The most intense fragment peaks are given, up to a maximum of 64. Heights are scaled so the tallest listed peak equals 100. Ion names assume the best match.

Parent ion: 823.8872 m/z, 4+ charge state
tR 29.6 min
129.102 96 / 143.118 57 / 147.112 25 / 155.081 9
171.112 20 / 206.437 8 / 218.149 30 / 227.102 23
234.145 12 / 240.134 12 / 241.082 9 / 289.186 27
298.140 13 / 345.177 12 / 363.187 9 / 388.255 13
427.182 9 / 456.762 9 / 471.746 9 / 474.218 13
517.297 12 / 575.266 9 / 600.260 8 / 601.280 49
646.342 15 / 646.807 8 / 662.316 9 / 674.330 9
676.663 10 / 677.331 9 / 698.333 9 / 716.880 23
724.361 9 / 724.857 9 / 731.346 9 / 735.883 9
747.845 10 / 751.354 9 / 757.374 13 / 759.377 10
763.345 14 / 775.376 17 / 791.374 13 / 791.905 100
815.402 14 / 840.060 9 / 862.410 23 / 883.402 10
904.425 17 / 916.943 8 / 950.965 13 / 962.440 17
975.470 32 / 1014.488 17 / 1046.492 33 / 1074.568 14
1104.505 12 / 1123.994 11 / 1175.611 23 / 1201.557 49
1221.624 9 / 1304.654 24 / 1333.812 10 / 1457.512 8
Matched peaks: 147.112 (y1) | 218.149 (y2) | 289.186 (y3) | 388.255 (y4) | 517.297 (y5) | 646.342 (y6) | 775.376 (y7) | 904.425 (y8) | 975.470 (y9) | 1104.505 (y10) | 1201.557 (y11) | 601.280 (y11++) | 171.112 (b2) | 662.316 (b6) | 724.361 (b13++) | 1046.492 (b18++) | 840.060 (b22+++) | 129.102 (y1-H2O) | 757.374 (y7-H2O) | 240.134 (b3-H2O) | 143.118 (a2) | 227.102 (internal EP) | 298.140 (internal PEA) | 427.182 (internal EPEA) | 724.857 (b13++ 13C)
Candidates, best first:
1. AVSM[Oxidation]KEEKKEAAEEKEEEPEAEEEEVAAK | very high, 99%
Elemental formula: C136H222N34O58S
Monoisotopic mass: 3291.5188 Da
Mass error: +0.3 ppm
Intensity explained: 53%
Backbone bonds with an ion: 14 of 28
Source protein: Neurofilament medium polypeptide (NEFM, P07197)
Residues: 481-509
Observed mass: 3291.520 Da

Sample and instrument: In terms of species, the sample is from Homo sapiens. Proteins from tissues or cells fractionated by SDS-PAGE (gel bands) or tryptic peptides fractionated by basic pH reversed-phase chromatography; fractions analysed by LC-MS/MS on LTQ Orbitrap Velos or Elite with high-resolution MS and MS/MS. Fragmentation mode: HCD.